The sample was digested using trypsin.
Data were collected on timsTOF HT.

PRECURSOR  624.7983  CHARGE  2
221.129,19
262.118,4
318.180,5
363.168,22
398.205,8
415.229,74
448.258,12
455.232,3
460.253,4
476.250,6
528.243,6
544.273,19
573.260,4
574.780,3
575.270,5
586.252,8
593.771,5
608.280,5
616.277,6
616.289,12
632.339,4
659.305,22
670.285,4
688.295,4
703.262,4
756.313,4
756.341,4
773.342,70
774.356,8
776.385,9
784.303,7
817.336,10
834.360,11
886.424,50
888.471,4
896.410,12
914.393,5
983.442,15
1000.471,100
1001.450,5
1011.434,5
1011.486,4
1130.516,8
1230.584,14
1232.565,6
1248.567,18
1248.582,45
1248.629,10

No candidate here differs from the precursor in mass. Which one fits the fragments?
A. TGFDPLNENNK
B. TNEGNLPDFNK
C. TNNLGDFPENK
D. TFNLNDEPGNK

The peptide is TFNLNDEPGNK (D).

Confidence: firm
Annotated peaks: 221.129 is a2; 262.118 is internal FN; 318.180 is y3; 363.168 is b3; 398.205 is y4-NH3; 415.229 is y4; 448.258 is a4; 476.250 is b4; 544.273 is y5; 573.260 is b5-NH3; 616.289 is precursor-NH3++; 659.305 is y6; 688.295 is b6-NH3; 756.313 is y7-NH3; 773.342 is y7; 817.336 is b7-NH3; 834.360 is b7; 886.424 is y8; 914.393 is b8-NH3; 983.442 is y9-NH3; 1000.471 is y9; 1130.516 is y10-NH3; 1248.582 is precursor